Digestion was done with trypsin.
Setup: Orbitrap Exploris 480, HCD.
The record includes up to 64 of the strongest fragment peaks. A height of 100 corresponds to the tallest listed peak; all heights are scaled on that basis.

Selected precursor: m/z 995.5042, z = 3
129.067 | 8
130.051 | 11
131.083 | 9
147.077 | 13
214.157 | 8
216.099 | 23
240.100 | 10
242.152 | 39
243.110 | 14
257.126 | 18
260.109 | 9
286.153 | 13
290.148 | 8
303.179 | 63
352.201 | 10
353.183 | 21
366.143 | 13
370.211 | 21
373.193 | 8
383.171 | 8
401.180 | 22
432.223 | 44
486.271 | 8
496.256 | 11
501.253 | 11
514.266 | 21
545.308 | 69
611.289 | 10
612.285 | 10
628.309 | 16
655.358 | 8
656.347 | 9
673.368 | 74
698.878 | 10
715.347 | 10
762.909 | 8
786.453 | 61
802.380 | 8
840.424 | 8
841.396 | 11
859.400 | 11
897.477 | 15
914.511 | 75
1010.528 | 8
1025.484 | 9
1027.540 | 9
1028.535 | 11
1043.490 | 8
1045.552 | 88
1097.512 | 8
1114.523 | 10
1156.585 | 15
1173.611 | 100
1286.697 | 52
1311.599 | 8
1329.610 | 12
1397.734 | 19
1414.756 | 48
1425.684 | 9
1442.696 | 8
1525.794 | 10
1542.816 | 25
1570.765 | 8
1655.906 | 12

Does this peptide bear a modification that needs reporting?
Negative.

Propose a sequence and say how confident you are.
SAGGQLNSSGPSASQLQQLQMQLQLERQ 0.99

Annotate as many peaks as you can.
1173.611 is y9; 1045.552 is y8; 914.511 is y7; 673.368 is y5; 545.308 is y4; 303.179 is y2; 786.453 is y6; 1286.697 is y10; 1414.756 is y11; 432.223 is y3; 242.152 is int(QL); 1542.816 is y12; 216.099 is b3; 401.180 is b5; 370.211 is int(QLQ); 514.266 is b6; 1397.734 is y11-NH3; 257.126 is int(QQ); 628.309 is b7; 897.477 is y7-NH3; 1156.585 is y9-NH3; 243.110 is int(GGQ); 286.153 is y2-NH3; 147.077 is y1; 1655.906 is y13; 1329.610 is b15; 501.253 is int(QLQM); 130.051 is y1-NH3; 496.256 is b6-H2O; 1028.535 is y8-NH3; 859.400 is b10; 715.347 is b8; 1525.794 is y12-NH3; 698.878 is y11-H2O²⁺; 1114.523 is b13; 131.083 is a2; 1027.540 is y8-H2O; 260.109 is int(QM); 656.347 is y5-NH3; 802.380 is b9; 762.909 is y12-H2O²⁺; 1442.696 is b16; 1311.599 is b15-H2O; 373.193 is int(LQM); 383.171 is b5-H2O; 1570.765 is b17; 214.157 is int(QL-CO); 129.067 is y1-H2O; 486.271 is a6; 655.358 is y5-H2O; 1043.490 is b12

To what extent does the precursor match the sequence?
The calculated m/z is 995.5000, so the error is +4.2 ppm.

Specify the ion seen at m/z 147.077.
Peak m/z 147.077 -> y1: the last residue (Q), charge 1+.

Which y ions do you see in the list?
y1, y2, y3, y4, y5, y6, y7, y8, y9, y10, y11, y12 and y13.